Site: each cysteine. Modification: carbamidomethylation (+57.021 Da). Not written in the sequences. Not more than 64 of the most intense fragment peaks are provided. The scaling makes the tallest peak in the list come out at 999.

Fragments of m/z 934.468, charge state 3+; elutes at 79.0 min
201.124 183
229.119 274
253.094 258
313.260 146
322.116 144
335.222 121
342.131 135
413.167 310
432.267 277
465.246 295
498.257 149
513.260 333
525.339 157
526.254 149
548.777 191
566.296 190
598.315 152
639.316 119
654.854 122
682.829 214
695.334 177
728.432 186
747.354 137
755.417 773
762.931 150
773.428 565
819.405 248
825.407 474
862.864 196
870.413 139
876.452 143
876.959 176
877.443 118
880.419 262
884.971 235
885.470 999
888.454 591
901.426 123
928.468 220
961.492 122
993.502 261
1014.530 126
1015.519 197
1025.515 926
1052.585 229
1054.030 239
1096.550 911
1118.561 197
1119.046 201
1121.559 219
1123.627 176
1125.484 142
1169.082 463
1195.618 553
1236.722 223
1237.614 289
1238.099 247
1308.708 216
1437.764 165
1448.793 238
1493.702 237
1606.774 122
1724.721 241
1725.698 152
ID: DLVHTEGQLQNEEIVAHDGSATYLR[Label:13C(6)] - very high
PTMs: a heavy SILAC label on R25
Chemical formula: C113[13C]6H187N35O43
Monoisotopic mass: 2800.3723 Da
Bonds covered: 15 of 24
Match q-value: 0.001
Protein's organism: Homo sapiens
Matched peaks:
201.124,a2
229.119,b2
253.094,HD internal
465.246,b4
513.260,y9 2+
548.777,y10 2+
566.296,b5
598.315,y11 2+
654.854,y12 2+
682.829,b12 2+
695.334,b6
747.354,b13 2+
755.417,y7-H2O
773.428,y7
825.407,y22 3+
880.419,b8
888.454,y8
928.468,precursor-H2O 3+
961.492,y17 2+
993.502,b9
1025.515,y9
1054.030,y19 2+
1096.550,y10
1118.561,y20 2+
1121.559,b10
1169.082,y21 2+
1195.618,y11
1237.614,y22 2+
1308.708,y12
1437.764,y13
1493.702,b13
1606.774,b14

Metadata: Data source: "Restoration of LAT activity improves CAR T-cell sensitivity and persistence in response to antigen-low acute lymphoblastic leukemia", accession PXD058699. The specimen is from Homo sapiens. Experimental condition: strain: Jurkat (CD22BBz CAR clone) co-incubated with NALM6; material: cells; time: 15 min co-incubation; extract: phosphopeptides (TiO2 and Fe-NTA enrichment); fraction: high pH fraction 11. The sample was digested using trypsin. Instrument: Q Exactive HF-X; fragmentation: HCD.